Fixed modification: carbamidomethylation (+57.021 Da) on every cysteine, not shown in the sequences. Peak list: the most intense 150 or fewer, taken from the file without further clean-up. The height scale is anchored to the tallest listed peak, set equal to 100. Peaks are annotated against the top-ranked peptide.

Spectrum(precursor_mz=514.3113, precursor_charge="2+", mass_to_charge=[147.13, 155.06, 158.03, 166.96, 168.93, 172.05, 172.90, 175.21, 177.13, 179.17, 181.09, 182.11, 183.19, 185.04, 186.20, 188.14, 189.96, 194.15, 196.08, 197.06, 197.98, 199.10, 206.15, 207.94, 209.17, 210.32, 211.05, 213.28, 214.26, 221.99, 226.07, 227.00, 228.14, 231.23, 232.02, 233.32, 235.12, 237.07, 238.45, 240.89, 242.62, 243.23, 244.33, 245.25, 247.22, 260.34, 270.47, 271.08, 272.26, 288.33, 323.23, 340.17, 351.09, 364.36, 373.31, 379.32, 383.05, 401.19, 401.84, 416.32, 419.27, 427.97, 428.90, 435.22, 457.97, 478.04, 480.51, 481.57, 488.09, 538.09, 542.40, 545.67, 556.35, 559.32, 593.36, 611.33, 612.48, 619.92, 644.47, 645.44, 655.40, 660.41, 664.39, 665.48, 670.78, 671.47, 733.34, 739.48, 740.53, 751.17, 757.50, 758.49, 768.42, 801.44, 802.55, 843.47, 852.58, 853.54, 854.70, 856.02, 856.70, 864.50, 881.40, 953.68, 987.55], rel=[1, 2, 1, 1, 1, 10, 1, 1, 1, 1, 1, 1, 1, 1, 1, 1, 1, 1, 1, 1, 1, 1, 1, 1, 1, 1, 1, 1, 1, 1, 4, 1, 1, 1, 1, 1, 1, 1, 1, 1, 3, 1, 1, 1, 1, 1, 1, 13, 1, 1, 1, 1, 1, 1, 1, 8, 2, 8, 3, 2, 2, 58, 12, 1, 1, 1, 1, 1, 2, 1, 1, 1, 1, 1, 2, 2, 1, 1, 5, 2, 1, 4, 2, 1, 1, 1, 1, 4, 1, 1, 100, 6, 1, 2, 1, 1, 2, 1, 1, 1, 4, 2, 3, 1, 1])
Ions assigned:
| m/z | ion |
|---|---|
| 660.41 | y6 |
| 757.50 | y7 +P |
| 379.32 | y7++ |
| 172.05 | b2 +GN |
| 271.08 | b3 +V |
| 881.40 | b9 |
| 739.48 | y7-H2O |
| 864.50 | b9-NH3 |
| 740.53 | y7-H2O isotope |
| 758.49 | y7 isotope |
Best hit: GNVPTSVLLK, 0.99
Modifications: none; Theoretical neutral mass: 1026.6073 Da; Mass error: +0.7 ppm; Intensity explained: 49%; Bond coverage: 4 of 9; Protein match: Probable phosphate butyryltransferase (yqiS, P54530); Residues: 94-103; Protein's organism: Bacillus subtilis; Observed mass: 1026.608 Da; Residues whose order the peaks leave open: G1-N2, T5-L9

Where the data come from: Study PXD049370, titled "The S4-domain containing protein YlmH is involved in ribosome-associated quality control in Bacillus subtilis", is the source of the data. Sample origin: Bacillus subtilis subsp. subtilis str. 168. The study looks for new ribosome rescue factors in Bacillus subtilis and identifies YlmH as a ribosome-associated quality control factor. Proteomics of anti-FLAG pull-downs (YlmH-FLAG, other tagged proteins and an untagged control) confirmed that YlmH co-purifies with 50S ribosomal subunit proteins. Experimental condition: strain: 168; material: cells; medium: LB; extract: anti-FLAG affinity pull-down, in-gel tryptic digest. Peptides were generated by digestion with trypsin. The experiment used Q Exactive Plus as its mass spectrometer. Fragment m/z values are accurate only to about 0.5.